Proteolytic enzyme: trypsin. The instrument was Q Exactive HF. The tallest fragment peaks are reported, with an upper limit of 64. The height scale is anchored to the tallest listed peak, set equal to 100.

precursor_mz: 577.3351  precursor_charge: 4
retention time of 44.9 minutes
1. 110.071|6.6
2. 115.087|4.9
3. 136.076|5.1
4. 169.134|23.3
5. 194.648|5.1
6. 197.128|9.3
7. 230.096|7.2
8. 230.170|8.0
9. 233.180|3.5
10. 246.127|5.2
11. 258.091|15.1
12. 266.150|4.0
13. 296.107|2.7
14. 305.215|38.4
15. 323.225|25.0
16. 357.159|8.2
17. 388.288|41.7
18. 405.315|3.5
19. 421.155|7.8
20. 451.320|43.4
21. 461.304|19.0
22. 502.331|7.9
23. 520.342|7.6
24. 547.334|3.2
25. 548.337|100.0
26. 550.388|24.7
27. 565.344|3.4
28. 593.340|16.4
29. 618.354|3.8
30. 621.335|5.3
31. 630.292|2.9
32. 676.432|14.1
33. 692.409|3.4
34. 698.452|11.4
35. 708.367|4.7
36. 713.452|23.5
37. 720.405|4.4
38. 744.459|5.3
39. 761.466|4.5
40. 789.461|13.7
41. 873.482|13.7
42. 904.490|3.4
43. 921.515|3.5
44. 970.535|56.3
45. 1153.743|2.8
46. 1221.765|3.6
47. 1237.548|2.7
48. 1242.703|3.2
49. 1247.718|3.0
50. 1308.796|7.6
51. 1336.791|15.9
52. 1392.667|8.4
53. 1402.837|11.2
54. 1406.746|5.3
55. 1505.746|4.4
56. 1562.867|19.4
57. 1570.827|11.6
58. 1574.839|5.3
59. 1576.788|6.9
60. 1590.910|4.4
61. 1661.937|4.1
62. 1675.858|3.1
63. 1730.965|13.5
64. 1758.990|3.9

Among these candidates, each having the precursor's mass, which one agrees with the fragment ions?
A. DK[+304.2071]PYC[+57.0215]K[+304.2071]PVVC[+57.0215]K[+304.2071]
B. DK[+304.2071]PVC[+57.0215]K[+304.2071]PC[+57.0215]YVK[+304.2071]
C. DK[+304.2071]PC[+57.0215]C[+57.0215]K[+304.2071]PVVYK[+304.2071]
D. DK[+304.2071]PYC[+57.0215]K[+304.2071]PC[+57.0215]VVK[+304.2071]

It's B: DK[+304.2071]PVC[+57.0215]K[+304.2071]PC[+57.0215]YVK[+304.2071]. Number of matched b and y ions: 4 for A, 13 for B, 5 for C and 5 for D.

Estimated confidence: 99%
Ions assigned: {"451.320": "y1", "550.388": "y2", "713.452": "y3", "873.482": "y4", "970.535": "y5", "1402.837": "y6", "1562.867": "y7", "1661.937": "y8", "1758.990": "y9", "548.337": "b2", "744.459": "b4", "904.490": "b5", "1336.791": "b6", "520.342": "a2", "1308.796": "a6", "169.134": "internal PV-CO", "197.128": "internal PV", "230.096": "internal PC[+57.0215]-CO", "258.091": "internal PC[+57.0215]", "357.159": "internal PVC[+57.0215]", "421.155": "internal PC[+57.0215]Y", "565.344": "internal C[+57.0215]K[+304.2071]-CO", "593.340": "internal C[+57.0215]K[+304.2071]", "692.409": "internal VC[+57.0215]K[+304.2071]", "789.461": "internal K[+304.2071]PVC[+57.0215]", "136.076": "Y immonium", "305.215": "intact tag"}